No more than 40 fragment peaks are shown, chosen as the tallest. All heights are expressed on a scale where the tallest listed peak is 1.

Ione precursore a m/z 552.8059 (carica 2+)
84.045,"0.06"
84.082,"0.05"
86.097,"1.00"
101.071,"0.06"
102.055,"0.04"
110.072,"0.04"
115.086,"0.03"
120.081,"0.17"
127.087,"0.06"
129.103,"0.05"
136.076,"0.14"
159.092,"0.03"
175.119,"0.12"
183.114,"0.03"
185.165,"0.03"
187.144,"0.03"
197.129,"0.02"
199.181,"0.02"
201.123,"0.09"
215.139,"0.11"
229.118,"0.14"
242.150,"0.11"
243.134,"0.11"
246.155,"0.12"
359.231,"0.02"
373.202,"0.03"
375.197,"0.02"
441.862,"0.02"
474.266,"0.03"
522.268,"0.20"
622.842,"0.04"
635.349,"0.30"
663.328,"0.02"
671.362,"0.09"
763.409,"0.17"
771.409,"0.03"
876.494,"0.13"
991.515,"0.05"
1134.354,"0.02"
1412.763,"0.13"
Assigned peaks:
y1 +R: 175.119
y2 +A: 246.155
y3 +E: 375.197
y4 +F: 522.268
y5 +I: 635.349
y6 +Q: 763.409
y7 +L: 876.494
y8 +D: 991.515
b2 +LD: 229.118
y6-18(2+): 373.202
a2: 201.123
LQ internal: 242.150
E-18 immonium: 84.045
L/I immonium: 86.097
Q immonium: 101.071
E immonium: 102.055
F immonium: 120.081
Best candidate: LDLQIFEAR - 99%
Modifications: none
Elemental formula: C50H81N13O15
Monoisotopic mass: 1103.5975 Da
Mass error: -0.2 ppm
Backbone bonds with an ion: 8 of 8
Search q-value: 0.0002
Neutral mass: 1103.597 Da

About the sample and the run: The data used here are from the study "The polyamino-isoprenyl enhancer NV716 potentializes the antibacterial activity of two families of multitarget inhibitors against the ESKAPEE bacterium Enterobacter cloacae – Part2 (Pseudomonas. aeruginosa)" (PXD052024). Source species: Pseudomonas aeruginosa BWHPSA046. Sample details: strain: PAO1; material: total cell lysate; extract: streptavidin enrichment of desthiobiotin-clicked proteins. Proteins were digested with trypsin. Spectra were acquired on Q Exactive Plus. The peak lists were processed by MaxQuant, which moves fragments of known charge to their 1+ m/z.